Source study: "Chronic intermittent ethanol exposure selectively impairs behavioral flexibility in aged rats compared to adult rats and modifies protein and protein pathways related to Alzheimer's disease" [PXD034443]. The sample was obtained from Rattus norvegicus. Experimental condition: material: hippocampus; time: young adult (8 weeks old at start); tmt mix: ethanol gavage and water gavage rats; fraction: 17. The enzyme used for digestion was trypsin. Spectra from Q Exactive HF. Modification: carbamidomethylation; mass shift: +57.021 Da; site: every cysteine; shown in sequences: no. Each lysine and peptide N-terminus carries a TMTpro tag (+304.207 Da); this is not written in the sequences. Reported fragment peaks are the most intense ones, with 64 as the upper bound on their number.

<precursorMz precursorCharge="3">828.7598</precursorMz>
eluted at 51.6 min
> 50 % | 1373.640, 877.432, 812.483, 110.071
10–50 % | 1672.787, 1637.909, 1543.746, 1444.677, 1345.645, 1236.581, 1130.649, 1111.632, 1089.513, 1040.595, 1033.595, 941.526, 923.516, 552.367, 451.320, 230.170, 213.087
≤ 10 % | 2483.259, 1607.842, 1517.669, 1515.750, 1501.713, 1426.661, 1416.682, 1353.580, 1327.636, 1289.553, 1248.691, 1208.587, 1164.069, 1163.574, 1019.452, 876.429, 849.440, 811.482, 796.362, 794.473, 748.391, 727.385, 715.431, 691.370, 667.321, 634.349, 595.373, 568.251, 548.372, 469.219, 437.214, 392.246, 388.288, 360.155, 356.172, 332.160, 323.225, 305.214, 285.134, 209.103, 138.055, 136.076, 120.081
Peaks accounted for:
- y1, 451.32
- y2, 552.37
- y3, 715.43
- y4, 812.48
- y5, 941.53
- y6, 1040.60
- y7, 1111.63
- y8, 1248.69
- y11, 1607.84
- b1, 392.25
- b3, 634.35
- b4, 691.37
- b5, 748.39
- b6, 877.43
- b8, 1089.51
- b9, 1236.58
- b10, 1373.64
- b11, 1444.68
- b12, 1543.75
- b13, 1672.79
- y4-H2O, 794.47
- y5-H2O, 923.52
- b11-H2O, 1426.66
- a6, 849.44
- a9, 1208.59
- a10, 1345.65
- a11, 1416.68
- a12, 1515.75
- int. HA, 209.10
- int. PD, 213.09
- int. FH, 285.13
- int. FHA, 356.17
- int. PDF, 360.16
- int. HAVE, 437.21
- int. PDFHA, 568.25
- int. PDFHAV, 667.32
- imm. H, 110.07
- imm. F, 120.08
- imm. Y, 136.08
- intact tag, 305.21
Top hit: SQNGGEPDFHAVEPYTK
Conf.: 99%
Mods: only the fixed ones; Calculated monoisotopic mass: 2483.2578 Da; Precursor error: -0.1 ppm; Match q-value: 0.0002; Residues whose order the peaks leave open: Q2-N3, P7-D8